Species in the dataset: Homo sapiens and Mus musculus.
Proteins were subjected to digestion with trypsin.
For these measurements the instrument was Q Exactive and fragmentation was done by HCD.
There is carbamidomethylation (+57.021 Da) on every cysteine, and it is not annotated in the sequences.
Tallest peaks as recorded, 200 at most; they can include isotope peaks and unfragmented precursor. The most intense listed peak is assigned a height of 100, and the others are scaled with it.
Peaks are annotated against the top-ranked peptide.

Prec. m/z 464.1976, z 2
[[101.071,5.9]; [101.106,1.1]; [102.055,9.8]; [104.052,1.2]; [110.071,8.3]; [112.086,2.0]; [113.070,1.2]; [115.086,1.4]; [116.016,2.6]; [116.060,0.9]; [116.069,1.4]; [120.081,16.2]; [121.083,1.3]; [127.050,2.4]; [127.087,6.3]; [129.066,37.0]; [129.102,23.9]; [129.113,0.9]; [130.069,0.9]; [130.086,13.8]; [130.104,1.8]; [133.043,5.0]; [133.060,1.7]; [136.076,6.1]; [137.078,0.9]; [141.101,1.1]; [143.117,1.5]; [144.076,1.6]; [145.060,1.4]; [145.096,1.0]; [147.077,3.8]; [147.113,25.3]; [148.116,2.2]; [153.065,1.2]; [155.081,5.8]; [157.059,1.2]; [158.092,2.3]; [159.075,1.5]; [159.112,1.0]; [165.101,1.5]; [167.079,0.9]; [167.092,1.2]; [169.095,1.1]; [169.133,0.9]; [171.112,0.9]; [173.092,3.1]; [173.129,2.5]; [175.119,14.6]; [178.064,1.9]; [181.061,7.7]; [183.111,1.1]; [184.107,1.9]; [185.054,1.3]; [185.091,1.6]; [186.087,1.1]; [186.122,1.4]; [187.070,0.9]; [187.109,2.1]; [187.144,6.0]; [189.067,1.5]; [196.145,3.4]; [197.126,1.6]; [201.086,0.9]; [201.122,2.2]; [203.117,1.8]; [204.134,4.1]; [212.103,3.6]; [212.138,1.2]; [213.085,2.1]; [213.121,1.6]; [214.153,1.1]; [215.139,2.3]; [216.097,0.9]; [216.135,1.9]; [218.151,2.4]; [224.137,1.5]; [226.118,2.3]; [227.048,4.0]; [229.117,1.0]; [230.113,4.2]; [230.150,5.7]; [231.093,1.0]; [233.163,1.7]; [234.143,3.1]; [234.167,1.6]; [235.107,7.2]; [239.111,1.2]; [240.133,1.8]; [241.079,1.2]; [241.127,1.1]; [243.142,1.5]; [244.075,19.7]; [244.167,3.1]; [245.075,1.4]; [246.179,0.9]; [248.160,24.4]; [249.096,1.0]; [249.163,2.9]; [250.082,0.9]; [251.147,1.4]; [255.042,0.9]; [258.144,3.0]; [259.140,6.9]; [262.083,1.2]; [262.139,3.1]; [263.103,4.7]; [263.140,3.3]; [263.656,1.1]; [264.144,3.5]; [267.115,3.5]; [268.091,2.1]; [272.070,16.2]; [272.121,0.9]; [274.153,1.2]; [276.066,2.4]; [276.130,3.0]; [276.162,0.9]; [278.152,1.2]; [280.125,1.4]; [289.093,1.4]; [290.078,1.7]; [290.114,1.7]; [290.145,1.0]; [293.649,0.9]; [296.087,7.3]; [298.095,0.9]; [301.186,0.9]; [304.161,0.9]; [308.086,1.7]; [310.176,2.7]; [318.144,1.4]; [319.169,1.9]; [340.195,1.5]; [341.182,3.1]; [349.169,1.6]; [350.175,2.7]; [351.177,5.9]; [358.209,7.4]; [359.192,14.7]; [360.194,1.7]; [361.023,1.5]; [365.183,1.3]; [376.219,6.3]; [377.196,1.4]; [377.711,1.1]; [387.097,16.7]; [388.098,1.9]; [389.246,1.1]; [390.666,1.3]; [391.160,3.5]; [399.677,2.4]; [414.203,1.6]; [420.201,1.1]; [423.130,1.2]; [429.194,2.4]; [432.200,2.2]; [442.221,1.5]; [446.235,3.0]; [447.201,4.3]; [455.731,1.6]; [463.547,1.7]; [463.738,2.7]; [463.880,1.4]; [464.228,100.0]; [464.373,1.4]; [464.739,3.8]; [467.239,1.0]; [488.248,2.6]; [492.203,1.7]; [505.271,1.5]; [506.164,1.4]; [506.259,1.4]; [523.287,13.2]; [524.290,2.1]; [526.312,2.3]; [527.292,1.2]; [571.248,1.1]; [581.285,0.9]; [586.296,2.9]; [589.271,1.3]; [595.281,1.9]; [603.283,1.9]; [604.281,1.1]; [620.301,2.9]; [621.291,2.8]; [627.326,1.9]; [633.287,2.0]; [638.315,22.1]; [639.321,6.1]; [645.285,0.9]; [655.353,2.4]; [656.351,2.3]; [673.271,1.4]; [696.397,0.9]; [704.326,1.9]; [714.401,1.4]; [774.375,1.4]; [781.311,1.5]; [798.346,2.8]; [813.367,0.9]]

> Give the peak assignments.
147.113 -> y1 +K, 248.160 -> y2 +T, 376.219 -> y3 +Q, 523.287 -> y4 +F, 638.315 -> y5 +D, 798.346 -> y6 +C, 399.677 -> y6++, 290.078 -> b2 +EC, 129.102 -> y1-H2O, 130.086 -> y1-NH3, 230.150 -> y2-H2O, 358.209 -> y3-H2O, 359.192 -> y3-NH3, 506.259 -> y4-NH3, 620.301 -> y5-H2O, 621.291 -> y5-NH3, 781.311 -> y6-NH3, 391.160 -> y6-NH3++, 272.070 -> b2-H2O, 387.097 -> b3-H2O, 102.055 -> a1, 262.083 -> a2, 101.071 -> Q immonium, 101.106 -> K immonium, 120.081 -> F immonium, 133.043 -> C(cam) immonium, 121.083 -> F immonium 13C, 148.116 -> y1 13C, 249.163 -> y2 13C, 360.194 -> y3-NH3 13C, 388.098 -> b3-H2O 13C, 524.290 -> y4 13C, 639.321 -> y5 13C

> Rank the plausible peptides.
ECDFQTK
Match confidence: 99%

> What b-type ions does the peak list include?
b2.

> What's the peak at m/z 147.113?
m/z 147.113 is due to y1, that is, the last residue (K), charge 1+.

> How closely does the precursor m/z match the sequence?
The deviation from the calculated m/z of 464.1975 is +0.3 ppm.

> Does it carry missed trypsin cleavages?
No.